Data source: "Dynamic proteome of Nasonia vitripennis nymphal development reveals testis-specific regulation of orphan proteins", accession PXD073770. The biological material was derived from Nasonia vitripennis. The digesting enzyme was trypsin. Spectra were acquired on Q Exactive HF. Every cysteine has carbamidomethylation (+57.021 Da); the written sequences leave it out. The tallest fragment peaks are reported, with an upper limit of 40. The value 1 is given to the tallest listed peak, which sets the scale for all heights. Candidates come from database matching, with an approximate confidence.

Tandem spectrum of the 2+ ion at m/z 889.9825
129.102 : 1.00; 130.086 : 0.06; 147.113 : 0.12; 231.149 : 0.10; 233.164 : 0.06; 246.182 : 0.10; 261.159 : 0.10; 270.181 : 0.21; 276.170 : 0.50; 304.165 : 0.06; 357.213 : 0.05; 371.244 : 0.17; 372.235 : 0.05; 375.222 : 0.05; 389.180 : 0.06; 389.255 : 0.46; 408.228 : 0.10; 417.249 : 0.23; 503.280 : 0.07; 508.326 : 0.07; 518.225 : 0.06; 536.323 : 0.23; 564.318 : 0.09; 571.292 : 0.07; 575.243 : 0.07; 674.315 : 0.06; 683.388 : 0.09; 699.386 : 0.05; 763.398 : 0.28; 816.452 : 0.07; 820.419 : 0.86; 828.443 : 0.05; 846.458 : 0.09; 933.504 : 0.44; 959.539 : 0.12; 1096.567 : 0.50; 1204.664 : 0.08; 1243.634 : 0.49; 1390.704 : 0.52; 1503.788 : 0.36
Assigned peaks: 147.113 (y1 +K), 246.182 (y2 +V), 375.222 (y3 +E), 503.280 (y4 +Q), 763.398 (y6 +PY), 820.419 (y7 +G), 933.504 (y8 +L), 1096.567 (y9 +Y), 1243.634 (y10 +F), 1390.704 (y11 +F), 1503.788 (y12 +L), 816.452 (y13++ +K), 276.170 (b2 +FK), 389.255 (b3 +L), 536.323 (b4 +F), 683.388 (b5 +F), 846.458 (b6 +Y), 959.539 (b7 +L), 129.102 (y1-H2O), 130.086 (y1-NH3), 357.213 (y3-H2O), 371.244 (b3-H2O), 828.443 (b6-H2O), 508.326 (a4), 233.164 (internal LF-CO), 261.159 (internal LF), 389.180 (internal PYQ), 408.228 (internal LFF), 518.225 (internal PYQE), 571.292 (internal LFFY)
Possible sequences:
1) FKLFFYLGPYQEVK [0.99]
Modifications: none | Molecular formula: C91H127N17O20 | Intensity explained: 88% | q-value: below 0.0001 | Residues whose order the peaks leave open: P9-Y10